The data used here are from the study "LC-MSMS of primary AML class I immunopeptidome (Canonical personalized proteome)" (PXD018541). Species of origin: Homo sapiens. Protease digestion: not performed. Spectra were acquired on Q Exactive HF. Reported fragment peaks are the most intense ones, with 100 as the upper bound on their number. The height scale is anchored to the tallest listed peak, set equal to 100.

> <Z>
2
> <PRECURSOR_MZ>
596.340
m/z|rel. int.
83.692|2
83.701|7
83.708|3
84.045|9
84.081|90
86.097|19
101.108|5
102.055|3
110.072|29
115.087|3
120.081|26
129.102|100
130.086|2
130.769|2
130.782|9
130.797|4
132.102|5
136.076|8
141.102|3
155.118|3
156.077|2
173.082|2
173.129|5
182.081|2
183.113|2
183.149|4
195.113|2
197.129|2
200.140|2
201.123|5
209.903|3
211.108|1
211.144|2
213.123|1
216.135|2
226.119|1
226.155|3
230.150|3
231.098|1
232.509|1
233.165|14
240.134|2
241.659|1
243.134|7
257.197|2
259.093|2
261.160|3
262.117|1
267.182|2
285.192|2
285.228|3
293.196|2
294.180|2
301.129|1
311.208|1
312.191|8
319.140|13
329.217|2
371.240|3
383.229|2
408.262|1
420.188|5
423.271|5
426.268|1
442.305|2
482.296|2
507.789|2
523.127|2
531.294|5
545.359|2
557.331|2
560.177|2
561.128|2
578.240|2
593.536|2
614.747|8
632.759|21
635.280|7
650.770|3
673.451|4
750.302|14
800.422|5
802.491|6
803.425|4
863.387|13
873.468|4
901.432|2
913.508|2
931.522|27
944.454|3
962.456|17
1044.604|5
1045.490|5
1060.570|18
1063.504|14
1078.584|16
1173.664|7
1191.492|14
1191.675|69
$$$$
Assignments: y1 (132.102); y6 (803.425); y8 (1044.604); b2 (261.160); b4 (545.359); b5 (673.451); b6 (802.491); b8 (1060.570); y2-H2O (243.134); b3-H2O (371.240); a2 (233.165); p (1191.675); imm. E-H2O (84.045); imm. K-NH3 (84.081); imm. L/I (86.097); imm. K (101.108); imm. E (102.055); imm. F (120.081)
Top hit: FLKRKEEEL
Reliability: near certain, 99%
Alternative assignments: nothing close
PTMs: none; Molecular formula: C54H90N14O16; Intensity explained: 37%; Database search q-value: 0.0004; Source protein: Protein SPT2 homolog (SPTY2D1, Q68D10); Location: 47-55; Precursor neutral mass: 1190.665 Da; Stretches of unproven order: none